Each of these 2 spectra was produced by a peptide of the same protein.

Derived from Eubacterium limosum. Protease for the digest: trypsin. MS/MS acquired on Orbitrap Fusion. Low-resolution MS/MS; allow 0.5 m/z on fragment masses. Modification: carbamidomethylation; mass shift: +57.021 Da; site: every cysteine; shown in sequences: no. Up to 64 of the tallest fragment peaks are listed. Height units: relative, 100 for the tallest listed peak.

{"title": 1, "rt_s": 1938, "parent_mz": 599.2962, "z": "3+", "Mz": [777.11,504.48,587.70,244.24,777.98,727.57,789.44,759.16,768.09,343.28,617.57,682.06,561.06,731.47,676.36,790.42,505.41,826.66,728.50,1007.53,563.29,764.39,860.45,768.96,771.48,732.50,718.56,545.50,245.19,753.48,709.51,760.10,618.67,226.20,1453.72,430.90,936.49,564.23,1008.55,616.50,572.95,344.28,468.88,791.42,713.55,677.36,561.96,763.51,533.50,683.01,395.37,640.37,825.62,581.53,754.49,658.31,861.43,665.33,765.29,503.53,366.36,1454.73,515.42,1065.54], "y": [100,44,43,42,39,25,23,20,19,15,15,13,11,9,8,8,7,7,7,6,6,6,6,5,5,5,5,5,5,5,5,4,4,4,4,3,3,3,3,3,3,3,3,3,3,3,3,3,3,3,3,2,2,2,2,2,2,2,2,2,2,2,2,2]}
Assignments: y2-H2O = 226.20, y2 = 244.24, y3 = 343.28, y6++ = 366.36, b8++ = 395.37, y7++ = 430.90, b9++ = 468.88, y8++ = 504.48, b10++ = 533.50, y9++ = 561.06, b6 = 563.29, y5 = 616.50, y10++ = 617.57, b7-H2O = 658.31, b7 = 676.36, b7 isotope = 677.36, y11++ = 682.06, b13++ = 727.57, y6 = 731.47, b14-H2O++ = 768.09, b8-H2O = 771.48, b14++ = 777.11, b8 = 789.44, b8 isotope = 790.42, b15++ = 825.62, y14++ = 826.66, y7 = 860.45, y7 isotope = 861.43, b9 = 936.49, y8 = 1007.53, y8 isotope = 1008.55, b10 = 1065.54, b13 = 1453.72, b13 isotope = 1454.73
Sequences that fit:
1. GSSTTELIFEDCIVPK: firm, 99%

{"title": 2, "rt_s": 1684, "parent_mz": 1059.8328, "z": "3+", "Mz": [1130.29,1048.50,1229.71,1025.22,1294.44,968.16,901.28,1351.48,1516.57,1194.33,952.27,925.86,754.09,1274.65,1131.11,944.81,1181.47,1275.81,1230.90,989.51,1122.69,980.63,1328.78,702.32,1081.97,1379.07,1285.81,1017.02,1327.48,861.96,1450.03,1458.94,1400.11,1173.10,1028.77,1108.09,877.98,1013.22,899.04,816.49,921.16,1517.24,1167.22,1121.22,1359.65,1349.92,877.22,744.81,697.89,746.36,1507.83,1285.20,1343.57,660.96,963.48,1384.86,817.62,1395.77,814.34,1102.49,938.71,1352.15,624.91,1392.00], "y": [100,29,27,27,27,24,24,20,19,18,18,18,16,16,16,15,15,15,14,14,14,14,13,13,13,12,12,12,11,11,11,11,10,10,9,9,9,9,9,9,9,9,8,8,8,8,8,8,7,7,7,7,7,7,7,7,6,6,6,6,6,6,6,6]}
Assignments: y10++ = 624.91, b6-H2O or y6-NH3 = 702.32, y12++ or y19+++ = 754.09, y7 = 816.49, y15++ = 925.86, y8 = 963.48, y16-H2O++ = 980.63, y16++ = 989.51, y17++ = 1025.22, y18++ = 1081.97, y9-NH3 = 1102.49, b19++ = 1108.09, y19-H2O++ = 1121.22, y19++ = 1130.29, b20++ = 1181.47, y20++ = 1194.33, y21++ = 1229.71, y22++ or b22++ = 1294.44, b12 = 1328.78, y23++ = 1351.48, y11-H2O = 1359.65, b24-H2O++ = 1400.11, b25++ = 1458.94
Sequences that fit:
1. EFAENEAKPIAQEVDEEERFPQETVDK: firm, 99%

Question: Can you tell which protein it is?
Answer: Acyl-CoA dehydrogenase (B2M23_01180, A0AAC9W1U1).

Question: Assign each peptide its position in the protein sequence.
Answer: EFAENEAKPIAQEVDEEERFPQETVDK (18-44), GSSTTELIFEDCIVPK (206-221).

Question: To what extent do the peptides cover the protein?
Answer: A total of 43 of 379 residues (11%).